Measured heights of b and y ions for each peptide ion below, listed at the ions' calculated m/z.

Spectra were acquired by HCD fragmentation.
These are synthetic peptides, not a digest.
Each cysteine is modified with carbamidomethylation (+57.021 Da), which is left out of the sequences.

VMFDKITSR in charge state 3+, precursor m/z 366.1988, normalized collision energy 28
433.74 (10000) (y7^2)
499.26 (8633) (y8^2)
476.28 (8037) (y4)
363.20 (6753) (y3)
719.40 (6313) (y6)
604.38 (4758) (y5)
360.21 (2854) (y6^2)
302.69 (2742) (y5^2)
866.47 (1775) (y7)
175.12 (1509) (y1)
231.12 (910) (b2)
262.15 (870) (y2)
378.18 (79) (b3)
493.21 (75) (b4)

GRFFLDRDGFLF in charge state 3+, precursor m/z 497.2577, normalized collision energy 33
606.30 (10000) (b10^2)
166.09 (7212) (y1)
279.17 (4409) (y2)
662.84 (3906) (b11^2)
532.77 (3640) (b9^2)
504.26 (1508) (b8^2)
736.38 (1047) (b6)
214.13 (428) (b2)
446.74 (360) (b7^2)
598.29 (295) (y5)
621.35 (224) (b5)
1211.60 (199) (b10)
508.27 (192) (b4)
1064.53 (131) (b9)
361.20 (87) (b3)

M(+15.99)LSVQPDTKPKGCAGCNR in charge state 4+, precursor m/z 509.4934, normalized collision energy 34
730.84 (10000) (y13^2)
510.23 (8159) (y9^2)
1019.45 (4143) (y9)
487.56 (3813) (y13^3)
624.80 (3716) (y11^2)
794.30 (2876) (y7)
574.28 (1769) (y10^2)
506.21 (1632) (y4)
261.13 (1628) (b2)
682.31 (1587) (y12^2)
577.25 (1393) (y5)
416.87 (1283) (y11^3)
787.37 (1027) (b7)
175.12 (814) (y1)
461.70 (539) (y8^2)
449.19 (529) (y3)
575.29 (447) (b5)
794.87 (413) (y14^2)
737.28 (408) (y6)
922.40 (385) (y8)
348.16 (324) (b3)
447.23 (291) (b4)
289.16 (272) (y2)
592.28 (215) (y16^3)
369.14 (179) (y6^2)
844.40 (177) (y15^2)
253.61 (141) (y4^2)
672.34 (126) (b6)
225.10 (120) (y3^2)
340.49 (114) (y9^3)

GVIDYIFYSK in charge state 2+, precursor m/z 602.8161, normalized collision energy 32
935.45 (10000) (y7)
544.28 (6802) (y4)
820.42 (6001) (y6)
397.21 (5117) (y3)
1048.54 (4807) (y8)
157.10 (4099) (b2)
657.36 (3416) (y5)
234.14 (3323) (y2)
147.11 (1110) (y1)
270.18 (1071) (b3)
385.21 (673) (b4)
548.27 (478) (b5)
524.77 (216) (y8^2)
410.72 (92) (y6^2)
1058.52 (91) (b9)
661.36 (86) (b6)
329.18 (68) (y5^2)

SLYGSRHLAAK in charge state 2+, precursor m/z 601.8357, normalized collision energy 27
528.78 (10000) (b10^2)
147.11 (8564) (y1)
501.78 (7646) (y9^2)
493.26 (6978) (b9^2)
1056.56 (6001) (b10)
1002.55 (5908) (y9)
201.12 (5225) (b2)
985.52 (4836) (b9)
839.48 (4717) (y8)
218.15 (4351) (y2)
914.48 (4192) (b8)
289.19 (3110) (y3)
457.75 (2869) (b8^2)

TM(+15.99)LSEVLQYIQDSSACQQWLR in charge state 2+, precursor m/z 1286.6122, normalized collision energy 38
249.09 (10000) (b2)
1135.53 (7886) (y9)
362.17 (5171) (b3)
1378.62 (3809) (y11)
175.12 (3755) (y1)
1250.56 (3291) (y10)
1491.70 (2274) (y12)
1048.50 (2162) (y8)
961.47 (2030) (y7)
890.43 (1990) (y6)
474.28 (1880) (y3)
677.32 (1857) (b6)
578.25 (1779) (b5)
449.21 (1638) (b4)
1654.76 (1484) (y13)
288.20 (1436) (y2)
602.34 (1404) (y4)
730.40 (1292) (y5)
790.40 (662) (b7)
1782.82 (378) (y14)
1081.52 (282) (b9)

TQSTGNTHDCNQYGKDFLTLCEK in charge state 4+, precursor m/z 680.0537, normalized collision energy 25
830.03 (10000) (y21^3)
230.11 (3315) (b2)
801.02 (1196) (y20^3)
767.34 (558) (y19^3)
1025.50 (225) (y8)
317.15 (217) (b3)
872.72 (163) (y22^3)
748.33 (156) (y18^3)
1014.45 (155) (y16^2)
945.92 (155) (y15^2)
888.41 (142) (y14^2)
687.34 (132) (y11^2)
763.40 (127) (y6)
910.47 (127) (y7)
549.27 (118) (y4)
436.19 (109) (y3)
147.11 (107) (y1)
605.81 (94) (y10^2)
577.30 (90) (y9^2)
1150.51 (66) (y19^2)
710.32 (56) (y17^3)
276.16 (43) (y2)
414.19 (43) (b8^2)
676.64 (42) (y16^3)
1210.61 (42) (y10)
418.19 (40) (b4)
1064.97 (39) (y17^2)

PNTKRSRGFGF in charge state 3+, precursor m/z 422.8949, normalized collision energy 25
585.31 (10000) (y10^2)
528.29 (3064) (y9^2)
551.30 (706) (b10^2)
212.10 (449) (b2)
166.09 (380) (y1)
477.77 (315) (y8^2)
223.11 (149) (y2)
522.79 (134) (b9^2)
413.72 (113) (y7^2)
670.33 (87) (y6)
420.74 (65) (b7^2)
313.15 (59) (b3)
299.18 (45) (b5^2)

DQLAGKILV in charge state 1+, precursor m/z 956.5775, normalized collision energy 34
244.09 (10000) (b2)
357.18 (8301) (b3)
726.41 (5879) (b7)
428.21 (3352) (b4)
485.24 (1766) (b5)
839.50 (1421) (b8)
613.33 (1282) (b6)
529.37 (894) (y5)
472.35 (776) (y4)
600.41 (389) (y6)
231.17 (235) (y2)
713.49 (141) (y7)
344.25 (90) (y3)
841.55 (86) (y8)

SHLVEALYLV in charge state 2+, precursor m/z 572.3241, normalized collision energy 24
913.48 (10000) (b8)
750.41 (5767) (b7)
231.17 (3044) (y2)
457.24 (2891) (b8^2)
513.78 (1395) (b9^2)
1026.56 (1321) (b9)
637.33 (690) (b6)
118.09 (673) (y1)
375.71 (565) (b7^2)
394.23 (501) (y3)
566.29 (242) (b5)

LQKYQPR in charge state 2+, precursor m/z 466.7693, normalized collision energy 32
691.39 (10000) (y5)
563.29 (5464) (y4)
175.12 (4875) (y1)
272.17 (3713) (y2)
400.23 (1268) (y3)
242.15 (1193) (b2)
346.20 (950) (y5^2)